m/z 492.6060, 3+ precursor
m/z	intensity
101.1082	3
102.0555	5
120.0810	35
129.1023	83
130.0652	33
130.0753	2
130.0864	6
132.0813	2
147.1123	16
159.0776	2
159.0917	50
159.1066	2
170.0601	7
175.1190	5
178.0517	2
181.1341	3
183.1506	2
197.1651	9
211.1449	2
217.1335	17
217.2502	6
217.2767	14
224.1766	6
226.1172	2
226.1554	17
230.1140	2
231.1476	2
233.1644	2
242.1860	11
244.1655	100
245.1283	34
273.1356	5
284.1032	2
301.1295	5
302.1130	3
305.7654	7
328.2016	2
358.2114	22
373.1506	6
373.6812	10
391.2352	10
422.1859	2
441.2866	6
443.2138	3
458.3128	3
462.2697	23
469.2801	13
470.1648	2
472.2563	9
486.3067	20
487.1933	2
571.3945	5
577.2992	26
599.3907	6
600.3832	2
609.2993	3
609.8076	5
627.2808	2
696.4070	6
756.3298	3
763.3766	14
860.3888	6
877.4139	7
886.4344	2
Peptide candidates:
* KLPFLNWDAFPK, probability 99%
PTMs: none | Chemical formula: C74H106N16O16 | Mass error: -0.7 ppm | Intensity explained: 81% | Protein's organism: Homo sapiens | Residues whose order the peaks leave open: K1-L2, P3-F4
Fragment matches:
101.1082	3	a(1)
102.0555	5	unassigned
120.0810	35	Imm-F
129.1023	83	y(1)-H2O
130.0652	33	unassigned
130.0753	2	unassigned
130.0864	6	y(1)-NH3
132.0813	2	unassigned
147.1123	16	y(1)
159.0776	2	unassigned
159.0917	50	Imm-W
159.1066	2	unassigned
170.0601	7	unassigned
175.1190	5	unassigned
178.0517	2	unassigned
181.1341	3	unassigned
183.1506	2	LP-CO internal
197.1651	9	unassigned
211.1449	2	LP internal
217.1335	17	PF-CO internal
217.2502	6	unassigned
217.2767	14	unassigned
224.1766	6	b(2)-H2O
226.1172	2	unassigned
226.1554	17	y(2)-H2O
230.1140	2	unassigned
231.1476	2	unassigned
233.1644	2	unassigned
242.1860	11	b(2)
244.1655	100	y(2)
245.1283	34	PF internal
273.1356	5	NW-CO internal
284.1032	2	unassigned
301.1295	5	NW internal
302.1130	3	WD internal
305.7654	7	unassigned
328.2016	2	unassigned
358.2114	22	LPF internal
373.1506	6	WDA internal
373.6812	10	y(6)-NH3 2+
391.2352	10	y(3)
422.1859	2	unassigned
441.2866	6	unassigned
443.2138	3	unassigned
458.3128	3	a(4)
462.2697	23	y(4)
469.2801	13	b(4)-NH3
470.1648	2	unassigned
472.2563	9	PFLN internal
486.3067	20	b(4)
487.1933	2	NWDA internal
571.3945	5	a(5)
577.2992	26	y(5)
599.3907	6	b(5)
600.3832	2	unassigned
609.2993	3	y(10)-NH3 2+
609.8076	5	unassigned
627.2808	2	unassigned
696.4070	6	b(6)-NH3
756.3298	3	unassigned
763.3766	14	y(6)
860.3888	6	y(7)-NH3
877.4139	7	y(7)
886.4344	2	unassigned

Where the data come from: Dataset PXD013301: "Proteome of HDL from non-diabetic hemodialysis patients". The material is from Homo sapiens. Protease used: trypsin. Instrument for these spectra: Q Exactive.